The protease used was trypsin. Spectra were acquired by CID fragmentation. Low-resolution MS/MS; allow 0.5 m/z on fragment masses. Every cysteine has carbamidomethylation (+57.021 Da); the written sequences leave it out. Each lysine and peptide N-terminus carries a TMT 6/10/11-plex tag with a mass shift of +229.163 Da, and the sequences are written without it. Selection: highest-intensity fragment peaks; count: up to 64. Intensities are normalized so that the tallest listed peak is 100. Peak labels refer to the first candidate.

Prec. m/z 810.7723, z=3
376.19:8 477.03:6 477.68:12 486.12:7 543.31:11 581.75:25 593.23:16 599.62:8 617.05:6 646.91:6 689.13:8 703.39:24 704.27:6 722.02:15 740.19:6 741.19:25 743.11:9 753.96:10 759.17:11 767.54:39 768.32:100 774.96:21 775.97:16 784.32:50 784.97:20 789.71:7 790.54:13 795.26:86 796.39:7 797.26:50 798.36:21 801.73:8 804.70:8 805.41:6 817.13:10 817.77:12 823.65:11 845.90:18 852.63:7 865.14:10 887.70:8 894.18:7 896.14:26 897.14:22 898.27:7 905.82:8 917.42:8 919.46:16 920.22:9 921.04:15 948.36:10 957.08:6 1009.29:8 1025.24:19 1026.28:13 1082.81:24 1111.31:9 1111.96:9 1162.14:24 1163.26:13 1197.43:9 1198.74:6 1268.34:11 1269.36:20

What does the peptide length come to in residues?
19 residues long.

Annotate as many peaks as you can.
b13^2 (768.32); y5 (797.26); y6 (896.14); y8^2 (581.75); b12^2 (703.39); y5 13C (798.36); y7 (1025.24); b15^2 (845.90); b16^2 (919.46); y3 (593.23); y7 13C (1026.28); b11 (1268.34); b14^2 (817.13); y14^2 (865.14); b10 (1197.43); precursor-H2O^3 (804.70); y1 (376.19); b10^2 (599.62); y17^2 (1009.29); b8^2 (486.12); y4 (740.19)

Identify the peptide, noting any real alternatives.
#1 AICAGPTALLAHEVGFGCK: 99%

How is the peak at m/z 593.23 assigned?
Peak at m/z 593.23, assigned y3: the last 3 residues (GCK), charge 1+.